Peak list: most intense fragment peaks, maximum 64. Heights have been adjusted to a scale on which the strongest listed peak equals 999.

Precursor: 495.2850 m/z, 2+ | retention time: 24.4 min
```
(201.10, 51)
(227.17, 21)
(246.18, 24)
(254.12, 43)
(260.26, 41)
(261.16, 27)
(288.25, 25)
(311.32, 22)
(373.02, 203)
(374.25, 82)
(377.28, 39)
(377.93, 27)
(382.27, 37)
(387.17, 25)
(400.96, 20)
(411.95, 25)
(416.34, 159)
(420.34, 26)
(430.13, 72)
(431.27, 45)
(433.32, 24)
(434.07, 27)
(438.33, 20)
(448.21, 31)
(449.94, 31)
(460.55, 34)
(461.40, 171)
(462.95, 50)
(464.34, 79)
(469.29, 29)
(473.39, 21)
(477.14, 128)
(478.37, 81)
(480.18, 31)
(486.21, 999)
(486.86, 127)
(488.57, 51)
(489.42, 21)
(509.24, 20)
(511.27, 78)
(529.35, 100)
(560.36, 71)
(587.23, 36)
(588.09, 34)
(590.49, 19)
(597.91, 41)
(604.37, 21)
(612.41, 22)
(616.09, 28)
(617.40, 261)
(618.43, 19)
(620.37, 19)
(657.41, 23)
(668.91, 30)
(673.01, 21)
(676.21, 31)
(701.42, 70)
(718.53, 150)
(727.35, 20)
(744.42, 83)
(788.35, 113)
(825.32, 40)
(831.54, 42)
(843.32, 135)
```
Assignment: GTLTGVSQVK [secure, 99%]
Modified residues: none | Chemical formula: C42H76N12O15 | Mass error: +0.1 ppm | Matched intensity: 53% | Cleavages seen: 7 of 9 | Protein match: Arabinoxylan arabinofuranohydrolase (SAMN02745229_01657, A0A1M5YP39) | Residues: 366-375 | Observed mass: 988.555 Da
Fragment assignments:
```
(201.10, 51) (unknown)
(227.17, 21) (unknown)
(246.18, 24) (y2)
(254.12, 43) (b3-H2O)
(260.26, 41) (unknown)
(261.16, 27) (unknown)
(288.25, 25) (unknown)
(311.32, 22) (unknown)
(373.02, 203) (unknown)
(374.25, 82) (y3)
(377.28, 39) (unknown)
(377.93, 27) (unknown)
(382.27, 37) (unknown)
(387.17, 25) (unknown)
(400.96, 20) (unknown)
(411.95, 25) (unknown)
(416.34, 159) (y8++)
(420.34, 26) (unknown)
(430.13, 72) (unknown)
(431.27, 45) (unknown)
(433.32, 24) (unknown)
(434.07, 27) (unknown)
(438.33, 20) (unknown)
(448.21, 31) (unknown)
(449.94, 31) (unknown)
(460.55, 34) (unknown)
(461.40, 171) (y4)
(462.95, 50) (unknown)
(464.34, 79) (unknown)
(469.29, 29) (unknown)
(473.39, 21) (unknown)
(477.14, 128) (unknown)
(478.37, 81) (unknown)
(480.18, 31) (unknown)
(486.21, 999) (precursor-H2O++)
(486.86, 127) (unknown)
(488.57, 51) (unknown)
(489.42, 21) (unknown)
(509.24, 20) (unknown)
(511.27, 78) (b6-H2O)
(529.35, 100) (b6)
(560.36, 71) (y5)
(587.23, 36) (unknown)
(588.09, 34) (unknown)
(590.49, 19) (unknown)
(597.91, 41) (unknown)
(604.37, 21) (unknown)
(612.41, 22) (unknown)
(616.09, 28) (unknown)
(617.40, 261) (y6)
(618.43, 19) (y6 isotope)
(620.37, 19) (unknown)
(657.41, 23) (unknown)
(668.91, 30) (unknown)
(673.01, 21) (unknown)
(676.21, 31) (unknown)
(701.42, 70) (y7-NH3)
(718.53, 150) (y7)
(727.35, 20) (b8-NH3)
(744.42, 83) (b8)
(788.35, 113) (unknown)
(825.32, 40) (unknown)
(831.54, 42) (y8)
(843.32, 135) (unknown)
```

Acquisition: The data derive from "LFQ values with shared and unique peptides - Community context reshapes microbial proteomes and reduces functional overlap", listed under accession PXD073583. Experimental condition: medium: YCFA medium. The digestion used trypsin. MS/MS fragmentation: CID. The fragment scans are low resolution (about ±0.5 m/z).